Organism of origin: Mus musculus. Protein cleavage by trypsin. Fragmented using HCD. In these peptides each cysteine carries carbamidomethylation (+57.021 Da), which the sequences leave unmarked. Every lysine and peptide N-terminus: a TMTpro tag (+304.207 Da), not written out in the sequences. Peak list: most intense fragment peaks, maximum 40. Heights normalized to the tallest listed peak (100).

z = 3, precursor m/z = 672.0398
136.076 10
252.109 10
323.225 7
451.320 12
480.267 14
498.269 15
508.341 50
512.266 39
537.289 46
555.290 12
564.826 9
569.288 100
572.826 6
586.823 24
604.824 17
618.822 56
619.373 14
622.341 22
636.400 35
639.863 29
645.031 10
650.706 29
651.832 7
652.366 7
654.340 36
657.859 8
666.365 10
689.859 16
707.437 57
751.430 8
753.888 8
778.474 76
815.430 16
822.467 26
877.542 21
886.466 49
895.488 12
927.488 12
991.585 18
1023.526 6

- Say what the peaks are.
  y1 +K 451.320; y2 +G 508.341; y3 +Q 636.400; y4 +A 707.437; y5 +A 778.474; y6 +V 877.542; y7 +N 991.585; y8^2+ +H 564.826; b3 +M[Oxidation]IS 652.366; b4 +Y 815.430; b5 +A 886.466; b6 +H 1023.526; b6^2+ 512.266; b7^2+ +N 569.288; b8^2+ +V 618.822; b9^2+ +A 654.340; b10^2+ +A 689.859; b11^2+ +Q 753.888; y3-NH3 619.373; b4-CH4SO 751.430; b5-CH4SO 822.467; precursor-CH4SO^3+ 650.706; precursor-NH3^3+ 666.365; internal-HN 252.109; Imm-Y 136.076

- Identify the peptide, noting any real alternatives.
  M[Oxidation]ISYAHNVAAQGK [0.99]